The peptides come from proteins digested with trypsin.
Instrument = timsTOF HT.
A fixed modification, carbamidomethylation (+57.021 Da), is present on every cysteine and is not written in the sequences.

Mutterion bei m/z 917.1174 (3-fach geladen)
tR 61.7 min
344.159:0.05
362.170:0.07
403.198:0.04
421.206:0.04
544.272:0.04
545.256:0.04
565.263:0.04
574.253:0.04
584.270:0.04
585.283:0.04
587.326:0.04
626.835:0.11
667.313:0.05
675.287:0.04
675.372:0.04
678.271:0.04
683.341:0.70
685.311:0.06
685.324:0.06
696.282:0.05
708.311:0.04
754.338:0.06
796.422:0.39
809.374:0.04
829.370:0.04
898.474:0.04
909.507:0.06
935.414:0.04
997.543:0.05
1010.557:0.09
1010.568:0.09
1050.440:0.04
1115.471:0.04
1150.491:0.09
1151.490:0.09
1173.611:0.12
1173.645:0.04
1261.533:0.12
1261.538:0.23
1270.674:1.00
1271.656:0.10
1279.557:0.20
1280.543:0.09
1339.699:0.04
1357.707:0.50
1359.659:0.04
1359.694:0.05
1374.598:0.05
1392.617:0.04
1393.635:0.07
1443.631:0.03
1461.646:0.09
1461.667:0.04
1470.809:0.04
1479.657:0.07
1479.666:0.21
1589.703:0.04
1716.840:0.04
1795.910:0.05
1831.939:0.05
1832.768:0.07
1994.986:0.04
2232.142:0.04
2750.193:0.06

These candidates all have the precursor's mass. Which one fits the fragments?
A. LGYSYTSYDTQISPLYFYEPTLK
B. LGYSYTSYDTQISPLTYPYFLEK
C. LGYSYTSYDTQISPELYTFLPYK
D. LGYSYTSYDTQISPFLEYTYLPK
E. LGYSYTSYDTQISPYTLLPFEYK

E

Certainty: high, 99%
Peak identities: 344.159 [PYT-H2O internal] | 362.170 [PYT internal] | 403.198 [b4-H2O] | 421.206 [b4] | 584.270 [b5] | 626.835 [y10-H2O^2+] | 667.313 [b6-H2O] | 683.341 [y5] | 685.324 [b6] | 754.338 [b7-H2O] | 796.422 [y6] | 909.507 [y7] | 935.414 [b8] | 1010.557 [y8] | 1050.440 [b9] | 1151.490 [b10] | 1173.611 [y9] | 1261.538 [b11-H2O] | 1270.674 [y10] | 1279.557 [b11] | 1339.699 [y11-H2O] | 1357.707 [y11] | 1392.617 [b12] | 1461.646 [b13-H2O] | 1470.809 [y12] | 1479.666 [b13]